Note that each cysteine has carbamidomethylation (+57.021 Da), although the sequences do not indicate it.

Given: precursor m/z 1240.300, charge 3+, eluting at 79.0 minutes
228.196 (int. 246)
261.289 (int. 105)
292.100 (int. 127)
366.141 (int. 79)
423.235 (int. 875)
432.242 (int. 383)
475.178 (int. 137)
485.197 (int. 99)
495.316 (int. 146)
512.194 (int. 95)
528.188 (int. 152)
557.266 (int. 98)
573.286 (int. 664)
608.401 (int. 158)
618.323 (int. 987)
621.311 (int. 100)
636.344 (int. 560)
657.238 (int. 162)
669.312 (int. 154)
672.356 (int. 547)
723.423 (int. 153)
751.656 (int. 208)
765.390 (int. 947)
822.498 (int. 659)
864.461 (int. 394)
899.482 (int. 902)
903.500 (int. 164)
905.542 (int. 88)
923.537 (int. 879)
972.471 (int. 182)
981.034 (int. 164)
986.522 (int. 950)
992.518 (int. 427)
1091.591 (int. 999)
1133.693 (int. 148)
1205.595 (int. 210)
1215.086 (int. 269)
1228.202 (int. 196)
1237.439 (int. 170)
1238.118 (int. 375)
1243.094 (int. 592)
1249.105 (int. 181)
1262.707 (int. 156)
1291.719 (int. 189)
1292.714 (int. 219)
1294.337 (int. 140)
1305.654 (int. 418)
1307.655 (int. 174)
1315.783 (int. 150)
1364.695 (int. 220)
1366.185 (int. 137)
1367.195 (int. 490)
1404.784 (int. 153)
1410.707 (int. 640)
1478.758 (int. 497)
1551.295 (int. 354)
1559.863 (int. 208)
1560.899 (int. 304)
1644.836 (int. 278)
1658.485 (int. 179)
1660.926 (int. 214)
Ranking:
* N[Deamidated]GSVTIVGAVSPPGGDFSDPVTSATLSIVQVFWGLDK [0.75]
Observed mass: 3717.878 Da
Ion assignments:
432.242  y4
573.286  b6
618.323  y5
672.356  b7
765.390  y6
864.461  y7
899.482  b10
981.034  y18^2
986.522  b11
992.518  y8
1091.591  y9
1291.719  y11
1292.714  y11+i
1367.195  y26^2
1404.784  y12
1410.707  y27^2
1559.863  y14-17

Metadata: The specimen is from Arabidopsis thaliana. The sample: extract: IgG bead affinity purification, in-gel tryptic digest. The digesting enzyme was trypsin. Mass spectrometer: maXis.